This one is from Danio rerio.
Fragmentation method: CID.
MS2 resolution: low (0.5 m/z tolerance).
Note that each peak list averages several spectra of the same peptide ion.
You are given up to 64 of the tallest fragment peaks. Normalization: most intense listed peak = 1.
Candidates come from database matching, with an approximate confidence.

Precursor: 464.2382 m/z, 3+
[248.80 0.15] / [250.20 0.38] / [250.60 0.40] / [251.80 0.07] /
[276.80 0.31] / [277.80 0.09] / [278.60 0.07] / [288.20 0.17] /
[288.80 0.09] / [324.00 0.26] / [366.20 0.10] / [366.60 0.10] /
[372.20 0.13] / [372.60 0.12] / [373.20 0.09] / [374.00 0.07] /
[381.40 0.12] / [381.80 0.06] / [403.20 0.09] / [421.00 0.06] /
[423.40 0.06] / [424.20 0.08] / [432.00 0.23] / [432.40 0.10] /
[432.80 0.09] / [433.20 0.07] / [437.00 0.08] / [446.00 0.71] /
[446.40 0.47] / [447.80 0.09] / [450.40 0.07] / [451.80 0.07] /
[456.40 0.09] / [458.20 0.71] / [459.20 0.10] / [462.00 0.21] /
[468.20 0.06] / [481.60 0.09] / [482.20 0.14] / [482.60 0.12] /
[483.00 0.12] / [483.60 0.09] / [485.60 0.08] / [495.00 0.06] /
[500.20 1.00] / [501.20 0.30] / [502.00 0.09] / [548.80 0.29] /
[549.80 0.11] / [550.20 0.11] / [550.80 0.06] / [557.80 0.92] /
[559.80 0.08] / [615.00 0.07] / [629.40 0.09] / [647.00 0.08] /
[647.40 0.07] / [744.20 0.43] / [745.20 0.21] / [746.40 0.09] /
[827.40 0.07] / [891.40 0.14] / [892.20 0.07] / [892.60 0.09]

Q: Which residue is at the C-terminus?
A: Arginine [R].

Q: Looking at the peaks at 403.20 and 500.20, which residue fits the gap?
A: Subtraction gives 97.00, which matches the residue mass of proline (P) (97.05).

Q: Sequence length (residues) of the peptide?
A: The peptide is 12 residues long.

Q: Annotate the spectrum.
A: 250.60 = y4^2; 288.20 = y2; 372.60 = b7^2 or y6-H2O^2; 381.80 = y6^2; 403.20 = y3; 446.00 = b8^2; 451.80 = y8-H2O^2; 458.20 = prec-H2O^3; 482.20 = y4-H2O; 485.60 = b9-H2O^2; 500.20 = y4; 501.20 = y4 M+1; 557.80 = y10^2; 647.40 = y5; 744.20 = b7; 745.20 = b7 M+1; 891.40 = b8

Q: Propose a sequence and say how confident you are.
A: {"LYPPSADFPDLR": 0.99}